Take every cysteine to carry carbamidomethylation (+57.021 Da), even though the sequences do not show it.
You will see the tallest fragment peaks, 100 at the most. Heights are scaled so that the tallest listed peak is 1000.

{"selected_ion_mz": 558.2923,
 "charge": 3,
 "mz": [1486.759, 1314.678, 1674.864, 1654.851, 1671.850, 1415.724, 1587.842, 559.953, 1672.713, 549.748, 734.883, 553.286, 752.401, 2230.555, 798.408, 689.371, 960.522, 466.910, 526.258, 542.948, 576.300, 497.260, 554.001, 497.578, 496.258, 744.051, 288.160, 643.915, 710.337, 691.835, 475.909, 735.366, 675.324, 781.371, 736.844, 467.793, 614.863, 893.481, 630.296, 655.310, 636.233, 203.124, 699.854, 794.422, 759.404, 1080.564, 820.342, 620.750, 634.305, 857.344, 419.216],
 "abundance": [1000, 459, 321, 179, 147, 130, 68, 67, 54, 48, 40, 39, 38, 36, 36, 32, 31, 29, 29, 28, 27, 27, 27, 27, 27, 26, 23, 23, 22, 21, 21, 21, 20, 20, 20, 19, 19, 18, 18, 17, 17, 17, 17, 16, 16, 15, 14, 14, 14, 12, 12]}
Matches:
  SVATPEQK[+72.0211]ALTYHR	speculative
Neutral mass: 1671.855 Da
Assignments: y5 689.371; y7 960.522; y10 1314.678; y11 1415.724; y12 1486.759; y12(3+) 496.258; y11-17(2+) 699.854; y12-18(2+) 734.883; y12-17(2+) 735.366; b10-17 1080.564

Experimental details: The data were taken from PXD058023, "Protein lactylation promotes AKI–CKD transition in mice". The sample was sourced from Mus musculus. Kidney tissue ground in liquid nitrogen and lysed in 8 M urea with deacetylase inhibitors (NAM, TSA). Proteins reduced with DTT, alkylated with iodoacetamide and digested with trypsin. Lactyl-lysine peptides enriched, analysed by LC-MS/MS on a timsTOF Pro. Sample details: material: kidney. Digestion: trypsin. Instrument for these spectra: timsTOF Pro. Multiply charged fragments may be listed at their singly charged m/z, since the data were charge-deconvoluted.